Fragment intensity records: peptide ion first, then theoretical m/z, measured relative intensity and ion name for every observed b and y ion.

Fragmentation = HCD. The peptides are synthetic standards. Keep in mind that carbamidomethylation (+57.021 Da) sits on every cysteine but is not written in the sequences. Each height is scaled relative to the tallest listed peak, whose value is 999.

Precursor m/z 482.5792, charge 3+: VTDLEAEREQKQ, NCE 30
673.8309 999 [y11^2+], 623.3071 859 [y10^2+], 201.1234 569 [b2], 565.7936 410 [y9^2+],
147.0764 350 [y1], 509.2516 220 [y8^2+], 888.4534 180 [y7], 275.1714 140 [y2],
1017.4960 130 [y8], 444.7303 110 [y7^2+], 817.4163 80 [y6], 316.1503 60 [b3],
688.3737 60 [y5], 403.2299 50 [y3], 138.0893 40 [y2^2+], 1130.5801 20 [y9],
532.2725 10 [y4]

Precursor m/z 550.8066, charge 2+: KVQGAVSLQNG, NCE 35
190.0822 999 [y2], 670.3882 856 [b7], 583.3562 622 [b6], 783.4723 560 [b8],
484.2878 336 [b5], 911.5309 306 [b9], 318.1408 245 [y3], 356.2292 184 [b3],
335.6978 153 [b7^2+], 228.1707 82 [b2], 518.2569 51 [y5], 392.2398 41 [b8^2+],
413.2507 41 [b4], 431.2249 41 [y4], 513.2905 31 [b10^2+], 873.4424 20 [y9],
242.6475 10 [b5^2+]

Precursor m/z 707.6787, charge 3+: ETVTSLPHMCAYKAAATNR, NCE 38
745.8532 999 [y13^2+], 603.3209 719 [y6], 1125.5470 659 [y10], 1256.5874 609 [y11],
697.3268 579 [y12^2+], 532.2838 380 [y5], 175.1190 360 [y1], 731.4158 340 [y7],
894.4792 290 [y8], 965.5163 280 [y9], 231.0975 240 [b2], 628.7974 200 [y11^2+],
390.2096 180 [y3], 896.4351 180 [y16^2+], 461.2467 170 [y4], 1393.6464 130 [y12],
1490.6991 120 [y13], 802.3952 90 [y14^2+], 845.9113 90 [y15^2+], 563.2771 70 [y10^2+],
289.1619 30 [y2], 366.2116 20 [y7^2+]

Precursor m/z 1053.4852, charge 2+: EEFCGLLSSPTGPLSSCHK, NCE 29
1083.5251 999 [y10], 1257.5892 849 [y12], 1370.6732 619 [y13], 1170.5571 480 [y11],
618.2664 200 [y5], 736.2971 200 [b6], 885.4247 180 [y8], 924.4426 160 [y17^2+],
259.0925 120 [b2], 1540.7788 120 [y15], 849.3811 110 [b7], 850.9084 110 [y16^2+],
531.2344 100 [y4], 828.4033 100 [y7], 986.4724 90 [y9], 623.2130 40 [b5],
685.8403 30 [y13^2+], 147.1128 20 [y1]

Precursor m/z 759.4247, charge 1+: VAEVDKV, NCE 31
300.1554 999 [b3], 246.1812 430 [y2], 171.1128 380 [b2], 361.2082 370 [y3],
399.2238 210 [b4], 514.2507 200 [b5], 460.2766 190 [y4], 660.3563 180 [y6],
589.3192 120 [y5], 642.3457 120 [b6]

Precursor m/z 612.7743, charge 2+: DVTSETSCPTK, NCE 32
1010.4459 999 [y9], 909.3982 786 [y8], 215.1026 723 [b2], 345.2133 701 [y3],
693.3236 659 [y6], 822.3662 531 [y7], 592.2759 298 [y5], 316.1503 213 [b3],
505.2439 213 [y4], 147.1128 106 [y1], 248.1605 64 [y2], 505.7266 42 [y9^2+]